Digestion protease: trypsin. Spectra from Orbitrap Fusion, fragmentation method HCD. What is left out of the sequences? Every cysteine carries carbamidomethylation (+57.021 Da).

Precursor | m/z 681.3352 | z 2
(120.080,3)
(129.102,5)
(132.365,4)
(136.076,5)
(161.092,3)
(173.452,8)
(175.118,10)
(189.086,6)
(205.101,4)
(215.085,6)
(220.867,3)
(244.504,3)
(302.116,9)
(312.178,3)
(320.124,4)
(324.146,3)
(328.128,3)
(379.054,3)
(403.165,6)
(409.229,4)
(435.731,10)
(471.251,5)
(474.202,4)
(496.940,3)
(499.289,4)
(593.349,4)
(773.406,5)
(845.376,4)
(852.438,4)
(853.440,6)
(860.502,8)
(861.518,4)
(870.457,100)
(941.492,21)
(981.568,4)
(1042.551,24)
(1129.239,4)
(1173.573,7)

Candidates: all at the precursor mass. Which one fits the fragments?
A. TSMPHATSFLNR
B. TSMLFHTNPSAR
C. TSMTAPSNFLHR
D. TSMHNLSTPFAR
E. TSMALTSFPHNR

Best fit: C
The counts of b and y ions that match are 5 for A, 5 for B, 11 for C, 5 for D and 5 for E.

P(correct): 0.99
Fragment annotation:
F immonium 120.080
a2 161.092
y1 175.118
b2 189.086
b3-H2O 302.116
y2 312.178
b3 320.124
b4-H2O 403.165
y7++ 435.731
y8++ 471.251
b5-H2O 474.202
y6 773.406
y7-H2O 852.438
y7-NH3 853.440
y7 870.457
y8 941.492
y9 1042.551
y10 1173.573